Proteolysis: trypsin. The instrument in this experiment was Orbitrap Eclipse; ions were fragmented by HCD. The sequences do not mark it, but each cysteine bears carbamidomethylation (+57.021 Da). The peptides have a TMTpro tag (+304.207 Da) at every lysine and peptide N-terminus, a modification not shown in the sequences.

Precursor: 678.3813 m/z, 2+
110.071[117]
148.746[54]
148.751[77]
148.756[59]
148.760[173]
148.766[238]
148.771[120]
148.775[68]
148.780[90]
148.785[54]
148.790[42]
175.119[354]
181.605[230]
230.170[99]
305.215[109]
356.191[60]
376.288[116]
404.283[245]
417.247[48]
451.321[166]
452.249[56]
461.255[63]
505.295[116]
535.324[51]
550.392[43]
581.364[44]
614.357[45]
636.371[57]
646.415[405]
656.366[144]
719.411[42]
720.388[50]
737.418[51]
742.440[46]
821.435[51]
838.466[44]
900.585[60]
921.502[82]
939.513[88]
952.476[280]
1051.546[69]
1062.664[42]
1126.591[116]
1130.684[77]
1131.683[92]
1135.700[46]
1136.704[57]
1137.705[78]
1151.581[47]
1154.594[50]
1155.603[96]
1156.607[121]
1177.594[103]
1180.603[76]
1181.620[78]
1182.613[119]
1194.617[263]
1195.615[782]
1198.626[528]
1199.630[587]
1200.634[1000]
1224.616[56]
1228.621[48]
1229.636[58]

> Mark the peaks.
175.119 y1+ | 417.247 y3+ | 720.388 y6+ | 821.435 y7+ | 952.476 y8+ | 404.283 b1+ | 535.324 b2+ | 636.371 b3+ | 737.418 b4+ | 838.466 b5+ | 939.513 b6+ | 719.411 b4-H2O+ | 921.502 b6-H2O+ | 376.288 a1+ | 305.215 intact tag

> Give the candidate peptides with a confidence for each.
VMTTTTLER (99%)

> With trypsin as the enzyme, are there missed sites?
None.

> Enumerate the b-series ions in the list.
b1, b2, b3, b4, b5 and b6.

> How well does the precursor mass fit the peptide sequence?
Calculation gives m/z 678.3798, hence an error of +2.2 ppm.

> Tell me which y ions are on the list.
y1, y3, y6, y7 and y8.